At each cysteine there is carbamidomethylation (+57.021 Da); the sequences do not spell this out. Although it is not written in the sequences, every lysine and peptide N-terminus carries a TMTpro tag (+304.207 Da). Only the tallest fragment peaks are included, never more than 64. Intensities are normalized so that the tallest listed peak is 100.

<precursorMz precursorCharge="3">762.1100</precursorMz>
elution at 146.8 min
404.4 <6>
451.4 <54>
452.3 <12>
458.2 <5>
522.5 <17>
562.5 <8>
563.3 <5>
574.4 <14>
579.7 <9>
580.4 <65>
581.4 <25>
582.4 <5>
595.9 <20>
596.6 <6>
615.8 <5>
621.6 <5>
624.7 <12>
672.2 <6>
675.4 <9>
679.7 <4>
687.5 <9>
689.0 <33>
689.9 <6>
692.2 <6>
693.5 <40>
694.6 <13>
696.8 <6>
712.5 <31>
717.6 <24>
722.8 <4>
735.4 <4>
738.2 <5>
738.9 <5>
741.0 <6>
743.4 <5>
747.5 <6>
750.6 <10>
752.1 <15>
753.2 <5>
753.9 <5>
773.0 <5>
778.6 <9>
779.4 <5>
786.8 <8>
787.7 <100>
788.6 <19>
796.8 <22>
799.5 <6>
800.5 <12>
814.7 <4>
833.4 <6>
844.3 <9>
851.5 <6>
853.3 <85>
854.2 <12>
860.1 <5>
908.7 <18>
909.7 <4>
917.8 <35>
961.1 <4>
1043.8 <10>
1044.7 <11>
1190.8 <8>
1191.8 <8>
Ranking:
1. VAVILNEFGEGSALEK, 99%
Modifications: only the fixed ones
Formula: C91[13C]14H172N20[15N]4O31
Calculated mass: 2283.2971 Da
Precursor mass error: +4.8 ppm
Share of listed intensity explained: 72%
Observed mass: 2283.308 Da
Stretches of unproven order: A2-V3, N6-E7, S12-A13
Assigned peaks: 451.4 [y1], 580.4 [y2], 693.5 [y3], 851.5 [y5], 908.7 [y6], 621.6 [y9 2+], 799.5 [y12 2+], 404.4 [b1], 574.4 [b3], 687.5 [b4], 800.5 [b5], 522.5 [b7 2+], 1190.8 [b8], 595.9 [b8 2+], 624.7 [b9 2+], 689.0 [b10 2+], 717.6 [b11 2+], 796.8 [b13 2+], 853.3 [b14 2+], 917.8 [b15 2+], 562.5 [y2-H2O], 747.5 [y4-NH3], 752.1 [b12-H2O 2+], 787.7 [b13-H2O 2+], 452.3 [y1 M+1], 581.4 [y2 M+1], 694.6 [y3 M+1], 909.7 [y6 M+1]

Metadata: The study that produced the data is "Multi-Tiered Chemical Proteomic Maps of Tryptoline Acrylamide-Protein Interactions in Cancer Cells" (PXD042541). Origin (species): Homo sapiens. The sample: strain: Ramos; material: cells. Protease: trypsin. Precursor fragmentation: CID. Low-resolution MS/MS; allow 0.5 m/z on fragment masses.